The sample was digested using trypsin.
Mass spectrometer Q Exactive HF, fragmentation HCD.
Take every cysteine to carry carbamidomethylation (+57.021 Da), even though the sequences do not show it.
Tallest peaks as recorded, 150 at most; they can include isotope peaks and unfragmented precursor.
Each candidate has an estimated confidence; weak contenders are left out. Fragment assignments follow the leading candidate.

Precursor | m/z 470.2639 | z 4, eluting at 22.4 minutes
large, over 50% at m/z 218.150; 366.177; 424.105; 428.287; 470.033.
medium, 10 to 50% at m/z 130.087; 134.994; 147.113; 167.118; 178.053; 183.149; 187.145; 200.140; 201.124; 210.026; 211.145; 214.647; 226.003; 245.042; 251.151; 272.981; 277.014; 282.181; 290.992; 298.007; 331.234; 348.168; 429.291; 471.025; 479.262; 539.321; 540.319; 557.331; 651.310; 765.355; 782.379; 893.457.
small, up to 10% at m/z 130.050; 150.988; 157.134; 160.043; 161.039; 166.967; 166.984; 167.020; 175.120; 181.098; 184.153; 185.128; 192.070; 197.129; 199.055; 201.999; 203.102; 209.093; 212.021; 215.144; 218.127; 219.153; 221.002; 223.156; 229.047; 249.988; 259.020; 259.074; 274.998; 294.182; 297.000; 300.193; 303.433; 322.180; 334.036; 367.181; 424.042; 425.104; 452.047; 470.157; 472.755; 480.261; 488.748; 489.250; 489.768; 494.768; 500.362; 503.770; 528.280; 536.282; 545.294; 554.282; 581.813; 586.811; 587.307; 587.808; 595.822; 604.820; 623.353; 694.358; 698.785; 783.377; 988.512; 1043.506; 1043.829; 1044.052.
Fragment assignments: y1 +K 147.113, y2 +A 218.150, y3 +L 331.234, y4 +P 428.287, y4²⁺ 214.647, y5 +E 557.331, b3 +DIH 366.177, b4 +L 479.262, b5 +G 536.282, b6 +D 651.310, b7 +N 765.355, b9²⁺ +KL 503.770, b11²⁺ +TT 604.820, y1-NH3 130.087, y2-H2O 200.140, y5-H2O 539.321, b3-H2O 348.168, b9-H2O²⁺ 494.768, b10-H2O²⁺ 545.294, a2 201.124, internal LA-CO 157.134, internal PL-CO 183.149, internal LA 185.128, internal TT 203.102, internal PL 211.145, internal IH-CO 223.156, internal IH 251.151, internal PLA 282.181, internal PL-CO iso1 184.153, y2 iso1 219.153, b3 iso1 367.181, y4 iso1 429.291, b4 iso1 480.261
Match: DIHLGDNKLTTIEPLAK (very high, 99%)
Elemental formula: C83H140N22O27; Matched intensity: 51%; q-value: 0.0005; Neutral mass: 1877.026 Da; Residues the ladder does not order: D1-H3, K8-L9